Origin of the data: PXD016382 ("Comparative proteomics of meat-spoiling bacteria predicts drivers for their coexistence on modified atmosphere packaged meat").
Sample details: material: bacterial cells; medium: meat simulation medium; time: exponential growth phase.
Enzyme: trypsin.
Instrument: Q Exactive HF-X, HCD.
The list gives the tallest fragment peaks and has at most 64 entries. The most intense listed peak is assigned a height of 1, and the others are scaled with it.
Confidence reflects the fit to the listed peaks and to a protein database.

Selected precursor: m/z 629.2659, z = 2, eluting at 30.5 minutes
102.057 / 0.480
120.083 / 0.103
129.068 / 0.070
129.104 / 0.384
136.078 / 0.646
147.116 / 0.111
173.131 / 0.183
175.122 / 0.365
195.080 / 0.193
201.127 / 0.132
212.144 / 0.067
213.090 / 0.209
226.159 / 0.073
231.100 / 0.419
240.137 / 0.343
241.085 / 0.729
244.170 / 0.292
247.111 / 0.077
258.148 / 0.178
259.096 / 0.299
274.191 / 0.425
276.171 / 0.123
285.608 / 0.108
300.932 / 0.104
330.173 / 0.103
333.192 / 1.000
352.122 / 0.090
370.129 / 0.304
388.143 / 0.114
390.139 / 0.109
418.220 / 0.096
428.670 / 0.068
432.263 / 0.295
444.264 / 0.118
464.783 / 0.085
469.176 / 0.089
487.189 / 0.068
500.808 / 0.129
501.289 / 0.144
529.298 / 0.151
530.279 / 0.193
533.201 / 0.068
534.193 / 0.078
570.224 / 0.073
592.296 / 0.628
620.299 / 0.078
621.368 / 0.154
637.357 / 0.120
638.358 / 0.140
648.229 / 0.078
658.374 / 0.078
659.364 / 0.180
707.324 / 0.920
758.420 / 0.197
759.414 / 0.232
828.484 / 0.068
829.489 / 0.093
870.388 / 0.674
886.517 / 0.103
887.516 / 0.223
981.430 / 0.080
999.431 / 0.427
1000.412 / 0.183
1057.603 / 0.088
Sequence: EEEYDC(cam)VGTR
Chance of being right: 0.99
Mods: carbamidomethylation on C6
Calculated monoisotopic mass: 1256.4979 Da
Precursor mass error: +15.3 ppm
Intensity explained: 57%
Bonds covered: 8 of 9
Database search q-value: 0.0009
Neutral mass: 1256.517 Da
Residues whose order the peaks leave open: none
Fragment annotation: 102.057 -> a_1, 136.078 -> immonium Y, 175.122 -> y_1, 231.100 -> a_2, 240.137 -> int VGT-H2O, 241.085 -> b_2-H2O, 258.148 -> int VGT, 259.096 -> b_2, 276.171 -> y_2, 333.192 -> y_3, 370.129 -> b_3-H2O, 388.143 -> b_3, 432.263 -> y_4, 592.296 -> y_5, 648.229 -> b_5-H2O, 707.324 -> y_6, 870.388 -> y_7, 981.430 -> y_8-H2O, 999.431 -> y_8
Looks chimeric with: TVEVAVKGPGSGR/2 at m/z 628.86, with 201.127 -> b_2, 330.173 -> b_3, 530.279 -> y_6, 658.374 -> y_7, 828.484 -> y_9